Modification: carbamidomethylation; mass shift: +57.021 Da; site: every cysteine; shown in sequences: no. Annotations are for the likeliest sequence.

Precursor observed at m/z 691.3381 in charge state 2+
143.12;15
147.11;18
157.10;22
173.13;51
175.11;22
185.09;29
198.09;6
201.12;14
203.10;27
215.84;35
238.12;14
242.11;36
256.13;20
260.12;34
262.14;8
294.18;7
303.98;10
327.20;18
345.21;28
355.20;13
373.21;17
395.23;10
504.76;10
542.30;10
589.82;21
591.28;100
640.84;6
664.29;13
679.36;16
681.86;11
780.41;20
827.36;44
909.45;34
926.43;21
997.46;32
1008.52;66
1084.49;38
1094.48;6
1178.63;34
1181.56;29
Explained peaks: 147.11 = y1; 262.14 = y2; 664.29 = y5; 827.36 = y6; 926.43 = y7; 997.46 = y8; 1084.49 = y9; 1181.56 = y10; 591.28 = y10(2+); 201.12 = b2; 173.13 = a2; 238.12 = int(PSA-18); 256.13 = int(PSA); 355.20 = int(PSAV)
Possible identities:
1. SLPSAVYCIEDK	0.99
PTMs: only the fixed ones
Elemental formula: C60H96N14O21S
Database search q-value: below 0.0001
Precursor neutral mass: 1380.662 Da
Order taken from the database: S1-L2, C8-E10

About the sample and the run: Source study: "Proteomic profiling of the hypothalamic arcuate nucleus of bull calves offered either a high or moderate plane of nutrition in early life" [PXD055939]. The analysed material came from Bos taurus. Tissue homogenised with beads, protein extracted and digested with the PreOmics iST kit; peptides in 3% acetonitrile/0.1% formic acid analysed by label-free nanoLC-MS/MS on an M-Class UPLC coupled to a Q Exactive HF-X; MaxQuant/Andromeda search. Experimental condition: material: hypothalamic arcuate nucleus. Proteins were subjected to digestion with trypsin. Ions fragmented via HCD.